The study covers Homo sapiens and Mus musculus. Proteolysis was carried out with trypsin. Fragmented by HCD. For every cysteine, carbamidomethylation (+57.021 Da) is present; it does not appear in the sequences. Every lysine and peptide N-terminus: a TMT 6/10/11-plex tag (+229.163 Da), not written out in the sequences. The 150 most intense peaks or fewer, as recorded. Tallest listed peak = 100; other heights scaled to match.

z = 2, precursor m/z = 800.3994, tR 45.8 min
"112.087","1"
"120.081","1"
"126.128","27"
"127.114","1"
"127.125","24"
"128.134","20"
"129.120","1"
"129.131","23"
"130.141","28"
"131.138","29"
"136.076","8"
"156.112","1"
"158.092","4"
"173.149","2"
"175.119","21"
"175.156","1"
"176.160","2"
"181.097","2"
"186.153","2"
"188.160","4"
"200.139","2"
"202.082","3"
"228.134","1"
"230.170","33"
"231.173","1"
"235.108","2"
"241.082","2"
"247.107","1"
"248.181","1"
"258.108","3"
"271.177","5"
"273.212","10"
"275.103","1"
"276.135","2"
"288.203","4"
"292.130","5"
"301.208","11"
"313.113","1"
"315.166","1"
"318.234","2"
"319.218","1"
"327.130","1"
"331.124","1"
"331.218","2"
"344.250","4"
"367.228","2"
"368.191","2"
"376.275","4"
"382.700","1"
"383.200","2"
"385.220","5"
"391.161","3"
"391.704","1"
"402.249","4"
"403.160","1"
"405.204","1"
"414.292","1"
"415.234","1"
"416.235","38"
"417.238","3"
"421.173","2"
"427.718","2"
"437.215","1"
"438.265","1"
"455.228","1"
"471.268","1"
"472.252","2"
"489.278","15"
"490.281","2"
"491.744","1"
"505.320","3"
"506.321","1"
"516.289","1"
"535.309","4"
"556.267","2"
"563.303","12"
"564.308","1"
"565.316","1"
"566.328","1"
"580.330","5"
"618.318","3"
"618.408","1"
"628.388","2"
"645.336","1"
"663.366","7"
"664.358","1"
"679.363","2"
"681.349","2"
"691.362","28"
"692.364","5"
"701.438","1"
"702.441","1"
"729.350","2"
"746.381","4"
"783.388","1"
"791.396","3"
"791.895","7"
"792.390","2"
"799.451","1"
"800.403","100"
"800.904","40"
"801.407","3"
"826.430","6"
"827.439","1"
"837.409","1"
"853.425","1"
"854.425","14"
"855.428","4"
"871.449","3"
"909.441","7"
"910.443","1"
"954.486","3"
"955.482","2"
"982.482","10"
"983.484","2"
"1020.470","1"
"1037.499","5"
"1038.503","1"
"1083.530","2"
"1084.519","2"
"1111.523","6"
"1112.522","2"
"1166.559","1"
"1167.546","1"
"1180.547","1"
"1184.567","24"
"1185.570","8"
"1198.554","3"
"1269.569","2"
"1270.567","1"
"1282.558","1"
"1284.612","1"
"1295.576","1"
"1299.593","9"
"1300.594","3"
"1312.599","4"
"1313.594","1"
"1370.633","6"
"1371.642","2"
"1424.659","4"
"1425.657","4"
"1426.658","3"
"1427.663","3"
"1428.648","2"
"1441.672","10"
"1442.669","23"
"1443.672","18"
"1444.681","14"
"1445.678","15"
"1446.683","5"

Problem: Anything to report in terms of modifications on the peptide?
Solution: No.

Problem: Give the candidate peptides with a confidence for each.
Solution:
* ADFQYQESNLR (confident, 99%)

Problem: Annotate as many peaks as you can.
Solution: 112.09 -> R-NH3 immonium; 120.08 -> F immonium; 126.13 -> reporter; 127.13 -> reporter; 128.13 -> reporter; 129.13 -> reporter; 130.14 -> reporter; 131.14 -> reporter; 136.08 -> Y immonium; 158.09 -> y1-NH3; 175.12 -> y1; 200.14 -> int NL-CO; 202.08 -> int SN; 228.13 -> int NL; 230.17 -> cleaved tag; 231.17 -> cleaved tag 13C; 258.11 -> int QE; 271.18 -> y2-NH3; 273.21 -> a1; 276.14 -> int FQ; 288.20 -> y2; 292.13 -> int QY; 301.21 -> b1; 313.11 -> int ESN-H2O; 315.17 -> int SNL; 331.12 -> int ESN; 385.22 -> y3-NH3; 391.16 -> int DFQ; 402.25 -> y3; 403.16 -> int YQE-H2O; 416.24 -> b2; 417.24 -> b2 13C; 421.17 -> int YQE; 455.23 -> y7++; 471.27 -> y4-H2O; 472.25 -> y4-NH3; 489.28 -> y4; 490.28 -> y4 13C; 535.31 -> a3; 563.30 -> b3; 564.31 -> b3 13C; 565.32 -> b3 13C2; 618.32 -> y5; 663.37 -> a4; 691.36 -> b4; 692.36 -> b4 13C; 729.35 -> y6-NH3; 746.38 -> y6; 791.40 -> parent-H2O++; 791.90 -> parent-NH3++; 792.39 -> parent-NH3++ 13C; 800.40 -> parent++; 800.90 -> parent++ 13C; 801.41 -> parent++ 13C2; 826.43 -> a5; 827.44 -> a5 13C; 854.43 -> b5; 855.43 -> b5 13C; 909.44 -> y7; 910.44 -> y7 13C; 954.49 -> a6; 955.48 -> a6 13C; 982.48 -> b6; 983.48 -> b6 13C; 1020.47 -> y8-NH3; 1037.50 -> y8; 1038.50 -> y8 13C; 1083.53 -> a7; 1111.52 -> b7; 1112.52 -> b7 13C; 1166.56 -> y9-H2O; 1167.55 -> y9-NH3; 1180.55 -> b8-H2O; 1184.57 -> y9; 1185.57 -> y9 13C; 1198.55 -> b8; 1282.56 -> y10-NH3; 1284.61 -> a9; 1295.58 -> b9-NH3; 1299.59 -> y10; 1300.59 -> y10 13C; 1312.60 -> b9; 1313.59 -> b9 13C